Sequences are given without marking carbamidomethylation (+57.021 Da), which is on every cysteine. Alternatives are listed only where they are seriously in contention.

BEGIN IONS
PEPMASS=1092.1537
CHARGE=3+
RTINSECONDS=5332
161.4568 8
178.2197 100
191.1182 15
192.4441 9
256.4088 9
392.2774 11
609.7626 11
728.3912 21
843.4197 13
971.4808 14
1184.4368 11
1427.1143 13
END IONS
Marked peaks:
ion	m/z
y7	728.39
y8 +D	843.42
y9 +Q	971.48
y24-17(2+)	1427.11
a2	191.12
Candidate: AFDANTMTSAEK(gg)VLCQFCDQDPAQDAVK (uncertain, 60%) or anything else (uncertain, 40%)
Measured neutral mass: 3273.439 Da

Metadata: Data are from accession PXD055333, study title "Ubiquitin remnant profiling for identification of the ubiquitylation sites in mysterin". Source organism: Homo sapiens. Conditions of this sample: strain: HEK293T; material: cells; extract: K-ε-GG ubiquitin remnant peptide enrichment. Enzyme used for proteolysis: trypsin. The instrument was Orbitrap Fusion Lumos, and the fragmentation method was HCD.